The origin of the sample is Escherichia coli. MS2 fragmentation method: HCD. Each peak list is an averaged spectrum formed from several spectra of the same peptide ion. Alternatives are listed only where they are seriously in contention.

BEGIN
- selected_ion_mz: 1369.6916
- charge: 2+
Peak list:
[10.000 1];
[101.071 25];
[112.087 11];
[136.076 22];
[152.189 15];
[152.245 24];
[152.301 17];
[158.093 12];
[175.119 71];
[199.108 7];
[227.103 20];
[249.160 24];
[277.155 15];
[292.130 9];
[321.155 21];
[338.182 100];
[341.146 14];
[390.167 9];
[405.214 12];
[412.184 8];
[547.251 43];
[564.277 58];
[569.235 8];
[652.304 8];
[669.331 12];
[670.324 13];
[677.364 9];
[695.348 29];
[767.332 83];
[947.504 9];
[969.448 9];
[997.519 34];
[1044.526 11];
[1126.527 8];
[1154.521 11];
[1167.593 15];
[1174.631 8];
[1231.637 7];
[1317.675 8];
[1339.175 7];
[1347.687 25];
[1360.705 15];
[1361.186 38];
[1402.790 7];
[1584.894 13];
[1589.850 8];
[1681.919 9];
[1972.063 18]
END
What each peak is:
338.182,y2
767.332,b6
175.119,y1
564.277,y4
547.251,y4-NH3
1361.186,p-NH3²⁺
101.071,Q immonium
249.160,a2
136.076,Y immonium
321.155,y2-NH3
227.103,int. PE
1972.063,y18
1167.593,y21²⁺
277.155,b2
1360.705,p-H2O²⁺
1584.894,y14
405.214,b3
158.093,y1-NH3
1154.521,b10
1044.526,y9-NH3
112.087,R-NH3 immonium
947.504,y8
1681.919,y15-NH3
677.364,y5
390.167,int. PEY
292.130,int. YQ
1174.631,y10
1126.527,a10
199.108,int. PE-CO
1231.637,y22²⁺
Sequences that fit:
#1 LYQPQDATTNPSLILNAAQIPEYR, carrying a sodium ion in place of a proton (+21.982 Da) at an undetermined site [90%]
Organism: Escherichia coli